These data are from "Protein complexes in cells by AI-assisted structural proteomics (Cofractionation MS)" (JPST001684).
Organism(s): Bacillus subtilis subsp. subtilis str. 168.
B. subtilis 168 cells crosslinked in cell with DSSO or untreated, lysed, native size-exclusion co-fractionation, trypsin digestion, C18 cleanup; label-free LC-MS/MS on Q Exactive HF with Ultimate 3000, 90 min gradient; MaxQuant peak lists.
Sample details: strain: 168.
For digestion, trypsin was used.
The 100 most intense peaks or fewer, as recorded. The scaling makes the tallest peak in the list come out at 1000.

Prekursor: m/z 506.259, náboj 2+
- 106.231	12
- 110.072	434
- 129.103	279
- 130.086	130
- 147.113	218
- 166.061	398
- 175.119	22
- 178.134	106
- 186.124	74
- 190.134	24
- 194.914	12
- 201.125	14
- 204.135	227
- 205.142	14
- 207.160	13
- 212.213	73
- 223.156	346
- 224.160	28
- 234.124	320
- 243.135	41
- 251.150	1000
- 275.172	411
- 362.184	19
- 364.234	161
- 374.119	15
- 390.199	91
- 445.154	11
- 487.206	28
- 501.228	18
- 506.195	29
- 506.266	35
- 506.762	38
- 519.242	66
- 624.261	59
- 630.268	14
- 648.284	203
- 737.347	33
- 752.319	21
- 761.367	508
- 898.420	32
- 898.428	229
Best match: LHLEEDAGK, high
Modified residues: none | Molecular formula: C43H70N12O16 | Matched intensity: 79% | Bonds covered: 8 of 8 | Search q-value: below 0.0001 | Organism: Bacillus subtilis | Measured neutral mass: 1010.503 Da
Fragment annotation: [(110.07, "imm(H)"), (129.10, "y1-H2O"), (130.09, "y1-NH3"), (147.11, "y1"), (186.12, "y2-H2O"), (204.14, "y2"), (223.16, "a2"), (224.16, "a2+i"), (243.14, "int(LE)"), (251.15, "b2"), (275.17, "y3"), (364.23, "b3"), (374.12, "int(EED)"), (390.20, "y4"), (445.15, "int(EEDA)"), (487.21, "int(LEED)"), (501.23, "y5-H2O"), (519.24, "y5"), (630.27, "y6-H2O"), (648.28, "y6"), (737.35, "b6"), (761.37, "y7"), (898.43, "y8")]